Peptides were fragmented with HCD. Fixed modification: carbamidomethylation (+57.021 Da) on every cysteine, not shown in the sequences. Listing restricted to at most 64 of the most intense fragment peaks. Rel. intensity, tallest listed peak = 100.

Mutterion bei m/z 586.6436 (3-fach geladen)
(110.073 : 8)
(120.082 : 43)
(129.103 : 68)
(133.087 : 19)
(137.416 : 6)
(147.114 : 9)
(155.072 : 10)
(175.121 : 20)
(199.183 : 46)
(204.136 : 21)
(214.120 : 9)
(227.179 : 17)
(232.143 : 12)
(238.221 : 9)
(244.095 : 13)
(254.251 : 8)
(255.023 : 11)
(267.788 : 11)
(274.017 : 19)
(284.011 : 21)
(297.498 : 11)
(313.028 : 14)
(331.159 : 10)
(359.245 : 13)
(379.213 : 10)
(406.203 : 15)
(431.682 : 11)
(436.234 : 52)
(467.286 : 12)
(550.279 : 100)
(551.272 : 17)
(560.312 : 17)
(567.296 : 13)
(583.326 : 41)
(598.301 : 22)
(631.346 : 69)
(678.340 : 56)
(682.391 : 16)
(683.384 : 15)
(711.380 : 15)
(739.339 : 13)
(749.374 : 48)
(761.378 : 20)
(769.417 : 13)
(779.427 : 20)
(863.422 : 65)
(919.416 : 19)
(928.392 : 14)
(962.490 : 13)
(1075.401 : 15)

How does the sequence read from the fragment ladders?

Precursor: m/z 586.6436; charge: 3+; neutral mass: 1756.909 Da.

Reading the y ions from the C-terminus, with water plus a proton (19.018) as the start:
y1 175.121: +156.103 = R
y2 232.143: +57.022 = G
y3 379.213: +147.070 = F
y4 436.234: +57.021 = G
y5 550.279: +114.045 = N
y6 678.340: +128.061 = Q
y7 749.374: +71.034 = A
y8 863.422: +114.048 = N
y9 962.490: +99.068 = V
Step from the last y ion to MH+: 795.43 = residues not identified by this step

b ions read from the N-terminal end; the starting point is a proton (1.007):
b2 227.179: +226.172 = tentatively L/I + L/I
b 583.326: +356.147 = residues not identified by this step
b 682.391: +99.065 = V

From b 682.391, y 962.490 and the neutral mass: 114.04 = N

The steps fix <226.172><356.147>VNVNAQNGFGR, where a mass stands for residues that they leave open.

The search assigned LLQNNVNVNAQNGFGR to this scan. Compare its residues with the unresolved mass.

226.172 Da is LL, whose residues add up to 226.168.
356.147 Da is QNN, whose residues add up to 356.144.
Its calculated mass is 1756.897 Da, and the precursor gives 1756.909.

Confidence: 99%
Labelled peaks: 550.279 -> y5, 863.422 -> y8, 678.340 -> y6, 436.234 -> y4, 749.374 -> y7, 199.183 -> a2, 120.082 -> imm F, 583.326 -> b5, 175.121 -> y1, 227.179 -> b2, 682.391 -> b6, 962.490 -> y9, 232.143 -> y2, 379.213 -> y3, 331.159 -> y6-NH3^2+, 214.120 -> NV internal